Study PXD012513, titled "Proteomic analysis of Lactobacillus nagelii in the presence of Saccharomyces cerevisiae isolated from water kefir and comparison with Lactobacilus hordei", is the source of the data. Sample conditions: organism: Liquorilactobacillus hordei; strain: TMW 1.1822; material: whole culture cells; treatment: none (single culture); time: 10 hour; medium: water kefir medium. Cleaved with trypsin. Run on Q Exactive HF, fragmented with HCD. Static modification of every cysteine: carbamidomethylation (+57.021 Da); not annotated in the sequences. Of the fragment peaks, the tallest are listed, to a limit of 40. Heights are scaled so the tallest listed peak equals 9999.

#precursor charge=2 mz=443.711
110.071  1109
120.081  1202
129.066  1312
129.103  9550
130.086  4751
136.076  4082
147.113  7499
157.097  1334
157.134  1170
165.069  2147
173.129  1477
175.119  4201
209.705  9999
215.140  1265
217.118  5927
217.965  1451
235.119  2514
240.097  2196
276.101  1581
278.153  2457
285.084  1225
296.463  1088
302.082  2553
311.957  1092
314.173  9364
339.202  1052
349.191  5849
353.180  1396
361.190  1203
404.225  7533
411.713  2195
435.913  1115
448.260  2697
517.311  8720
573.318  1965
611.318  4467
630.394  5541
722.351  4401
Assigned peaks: 147.113 (y_1+ +K); 278.153 (y_2+ +M); 349.191 (y_3+ +A); 448.260 (y_4+ +V); 611.318 (y_5+ +Y); 276.101 (b_2+ +M[Oxidation]Q); 129.103 (y_1-H2O+); 130.086 (y_1-NH3+); 722.351 (y_6-NH3+); 411.713 (parent-CH4SO++); 136.076 (imm Y)
Proposed peptide: M[Oxidation]QYVAMK
Confidence: 0.99
Next best: n/a
Modifications: oxidation on M1; Molecular formula: C38H63N9O11S2; Intensity explained: 38%; From protein: lipoate--protein ligase (BSQ49_00285, A0A3S6QR19); Position in protein: 1-7; Organism: Liquorilactobacillus hordei; Order not fixed by the main ion series: M1-Q2